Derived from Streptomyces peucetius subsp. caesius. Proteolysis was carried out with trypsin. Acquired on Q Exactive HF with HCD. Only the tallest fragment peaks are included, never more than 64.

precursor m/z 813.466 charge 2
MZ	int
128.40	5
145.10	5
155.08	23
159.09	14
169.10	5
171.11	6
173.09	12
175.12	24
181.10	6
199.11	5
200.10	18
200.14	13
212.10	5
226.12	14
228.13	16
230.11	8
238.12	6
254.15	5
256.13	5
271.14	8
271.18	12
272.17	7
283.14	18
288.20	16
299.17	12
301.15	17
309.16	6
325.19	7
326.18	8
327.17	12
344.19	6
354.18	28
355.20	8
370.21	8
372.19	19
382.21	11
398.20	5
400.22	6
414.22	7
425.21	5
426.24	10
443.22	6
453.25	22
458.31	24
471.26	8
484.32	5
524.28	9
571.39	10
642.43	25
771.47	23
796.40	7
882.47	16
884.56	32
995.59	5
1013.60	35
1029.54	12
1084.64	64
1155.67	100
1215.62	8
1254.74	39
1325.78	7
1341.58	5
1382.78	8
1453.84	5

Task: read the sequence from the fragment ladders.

At charge 2+, a precursor m/z of 813.466 gives a neutral mass of 1624.917 Da.

y ladder (C-terminus first), start = water + proton (19.018):
y1 175.12: +156.10 = R
y2 288.20: +113.08 = L/I
y4 458.31: +170.11 = possibly A + V, or G + L/I (order not shown)
y5 571.39: +113.08 = L/I
y6 642.43: +71.04 = A
y7 771.47: +129.04 = E
y8 884.56: +113.09 = L/I
y9 1013.60: +129.04 = E
y10 1084.64: +71.04 = A
y11 1155.67: +71.03 = A
y12 1254.74: +99.07 = V
y13 1325.78: +71.04 = A
y 1453.84: +128.06 = possibly Q, or A + G (order not shown)
Delta (MH+ - last y): 172.08 = possibly A + T (order not shown)

Reading the b ions from the N-terminus, with a proton (1.007) as the start:
b2 173.09: +172.08 = possibly A + T (order not shown)
b 301.15: +128.06 = possibly Q, or A + G (order not shown)
b 372.19: +71.04 = A
b 471.26: +99.07 = V

That gives <172.08><128.06>AVAAELEAL<170.11>LR; these steps do not settle the rest. Any L could be I.

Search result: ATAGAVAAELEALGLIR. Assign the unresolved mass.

The gap of 172.08 is AT, calculated 172.085.
The gap of 128.06 is AG, calculated 128.059.
The gap of 170.11 is GL, calculated 170.106.
Total: 1624.915 Da calculated, 1624.917 Da from the precursor.

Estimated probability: 0.99
Peaks accounted for: {"1155.67": "y11", "1084.64": "y10", "1254.74": "y12", "1013.60": "y9", "884.56": "y8", "354.18": "b5-H2O", "642.43": "y6", "175.12": "y1", "458.31": "y4", "771.47": "y7", "155.08": "b2-H2O", "453.25": "b6-H2O", "372.19": "b5", "283.14": "b4-H2O", "200.10": "int(AGA)", "301.15": "b4", "288.20": "y2", "228.13": "int(GAV)", "226.12": "b3-H2O", "271.18": "y2-NH3", "299.17": "int(AGAV)", "173.09": "b2", "571.39": "y5", "524.28": "b7-H2O", "471.26": "b6", "230.11": "int(TAG)", "1325.78": "y13", "344.19": "a5", "171.11": "int(AV)", "1453.84": "y15", "212.10": "int(TAG-H2O)", "145.10": "a2", "995.59": "y9-H2O"}